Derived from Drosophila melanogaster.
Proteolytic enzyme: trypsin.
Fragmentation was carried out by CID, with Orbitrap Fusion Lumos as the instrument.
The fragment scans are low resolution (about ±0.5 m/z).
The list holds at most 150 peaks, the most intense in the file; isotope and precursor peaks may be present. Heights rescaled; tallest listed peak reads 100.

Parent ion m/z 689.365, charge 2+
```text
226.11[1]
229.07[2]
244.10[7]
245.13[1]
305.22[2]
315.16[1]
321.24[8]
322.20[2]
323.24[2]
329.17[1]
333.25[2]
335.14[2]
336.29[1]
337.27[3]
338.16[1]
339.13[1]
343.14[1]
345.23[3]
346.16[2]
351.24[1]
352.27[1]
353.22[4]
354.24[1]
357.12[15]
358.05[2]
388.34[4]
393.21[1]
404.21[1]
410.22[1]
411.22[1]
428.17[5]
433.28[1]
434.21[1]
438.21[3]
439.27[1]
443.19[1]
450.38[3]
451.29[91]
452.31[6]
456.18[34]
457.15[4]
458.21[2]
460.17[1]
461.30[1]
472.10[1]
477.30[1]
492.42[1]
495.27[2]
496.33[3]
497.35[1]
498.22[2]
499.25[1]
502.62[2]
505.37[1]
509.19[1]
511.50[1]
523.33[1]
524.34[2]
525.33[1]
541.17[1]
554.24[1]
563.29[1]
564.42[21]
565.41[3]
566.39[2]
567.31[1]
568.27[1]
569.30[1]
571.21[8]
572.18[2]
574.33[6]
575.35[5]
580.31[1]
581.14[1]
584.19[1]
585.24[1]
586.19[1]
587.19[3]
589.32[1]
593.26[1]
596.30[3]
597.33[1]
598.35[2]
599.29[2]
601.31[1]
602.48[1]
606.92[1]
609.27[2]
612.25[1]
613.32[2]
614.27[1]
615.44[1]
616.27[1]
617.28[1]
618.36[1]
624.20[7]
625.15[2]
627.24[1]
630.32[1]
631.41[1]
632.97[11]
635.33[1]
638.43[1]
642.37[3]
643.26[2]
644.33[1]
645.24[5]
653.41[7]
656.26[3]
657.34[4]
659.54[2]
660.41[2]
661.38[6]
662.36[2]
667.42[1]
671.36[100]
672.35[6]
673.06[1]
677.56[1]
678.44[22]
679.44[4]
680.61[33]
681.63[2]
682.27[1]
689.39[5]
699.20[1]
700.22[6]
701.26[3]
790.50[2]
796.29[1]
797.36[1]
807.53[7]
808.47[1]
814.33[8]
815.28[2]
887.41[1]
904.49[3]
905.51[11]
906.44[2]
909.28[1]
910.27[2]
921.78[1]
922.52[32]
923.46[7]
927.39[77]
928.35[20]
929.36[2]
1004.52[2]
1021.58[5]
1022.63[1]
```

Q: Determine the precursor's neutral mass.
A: Subtract 1.00728 from the m/z and multiply the result by 2: 1376.715 Da.

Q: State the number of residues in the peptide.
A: Residues: 9.

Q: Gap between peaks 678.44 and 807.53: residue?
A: Between the peaks lies a gap of 129.09, matching glutamate (E), for which the residue mass is 129.04.

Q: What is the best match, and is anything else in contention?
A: [+42.0106]-ADQVDENLK[+304.2071] (0.99)

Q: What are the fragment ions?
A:
y1: 451.29
y2: 564.42
y3: 678.44
y4: 807.53
y5: 922.52
y6: 1021.58
y8(2+): 632.97
b3: 357.12
b4: 456.18
b5: 571.21
b6: 700.22
b7: 814.33
b8: 927.39
y3-NH3: 661.38
y4-NH3: 790.50
y5-H2O: 904.49
y5-NH3: 905.51
b4-H2O: 438.21
a4: 428.17
precursor-H2O(2+): 680.61
b3 iso1: 358.05
b4-H2O iso1: 439.27
y1 iso1: 452.31
b4 iso1: 457.15
y2 iso1: 565.41
b5 iso1: 572.18
y3-NH3 iso1: 662.36
y3 iso1: 679.44
b6 iso1: 701.26
y4 iso1: 808.47
b7 iso1: 815.28
y5-NH3 iso1: 906.44
y5 iso1: 923.46
b8 iso1: 928.35
y6 iso1: 1022.63

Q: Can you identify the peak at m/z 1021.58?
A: m/z 1021.58 represents y6, namely the last 6 residues (VDENLK), charge 1+.

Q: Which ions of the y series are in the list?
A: y1, y2, y3, y4, y5, y6 and y8.

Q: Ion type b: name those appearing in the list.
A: b3, b4, b5, b6, b7 and b8.

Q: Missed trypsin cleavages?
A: The peptide contains none.